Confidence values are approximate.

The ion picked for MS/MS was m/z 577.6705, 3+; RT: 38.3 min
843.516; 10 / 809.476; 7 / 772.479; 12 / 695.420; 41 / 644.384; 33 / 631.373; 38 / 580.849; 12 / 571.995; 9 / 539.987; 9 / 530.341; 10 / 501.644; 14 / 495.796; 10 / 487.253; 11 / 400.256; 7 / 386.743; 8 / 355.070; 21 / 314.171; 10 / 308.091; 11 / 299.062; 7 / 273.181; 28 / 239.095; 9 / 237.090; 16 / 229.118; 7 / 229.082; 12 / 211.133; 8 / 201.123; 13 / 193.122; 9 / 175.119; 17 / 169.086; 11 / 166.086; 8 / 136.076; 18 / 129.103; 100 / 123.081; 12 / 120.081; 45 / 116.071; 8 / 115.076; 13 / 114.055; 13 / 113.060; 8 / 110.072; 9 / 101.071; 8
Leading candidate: (+42.01)-ADIKTGIFAKNVQKR
Confidence in the match: 99%
Lower-ranked matches: none
PTMs: acetylation on the N-terminus | Monoisotopic mass: 1729.9839 Da | Precursor error: +3.3 ppm | Bonds covered: 11 of 14 | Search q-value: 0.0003 | Source protein: Amphiphysin (Amph, Q7TQF7) | Order taken from the database: G6-I7, V12-K14
Annotation:
843.516; 10 "y7" / 809.476; 7 "y14++" / 772.479; 12 "y6" / 695.420; 41 "y12++" / 644.384; 33 "y5" / 631.373; 38 "y11++" / 580.849; 12 "y10++" / 571.995; 9 "precursor-NH3+++" / 539.987; 9 "y14+++" / 530.341; 10 "y4" / 501.644; 14 "y13+++" / 495.796; 10 "y8++" / 487.253; 11 "unknown" / 400.256; 7 "int IKTG" / 386.743; 8 "y6++" / 355.070; 21 "unknown" / 314.171; 10 "a3" / 308.091; 11 "unknown" / 299.062; 7 "unknown" / 273.181; 28 "unknown" / 239.095; 9 "unknown" / 237.090; 16 "unknown" / 229.118; 7 "int DI" / 229.082; 12 "b2" / 211.133; 8 "unknown" / 201.123; 13 "int DI-CO" / 193.122; 9 "unknown" / 175.119; 17 "y1" / 169.086; 11 "unknown" / 166.086; 8 "unknown" / 136.076; 18 "unknown" / 129.103; 100 "unknown" / 123.081; 12 "unknown" / 120.081; 45 "Imm-F" / 116.071; 8 "unknown" / 115.076; 13 "unknown" / 114.055; 13 "b1" / 113.060; 8 "unknown" / 110.072; 9 "unknown" / 101.071; 8 "Imm-Q"

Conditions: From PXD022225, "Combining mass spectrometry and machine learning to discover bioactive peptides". This one is from Mus musculus. The sample: material: brain; strain: C57BL/KS; genotype: Lepr db/+; health: lean control; time: age 15 weeks. Note that the peptides were measured with no protease digestion. Precursor fragmentation: HCD.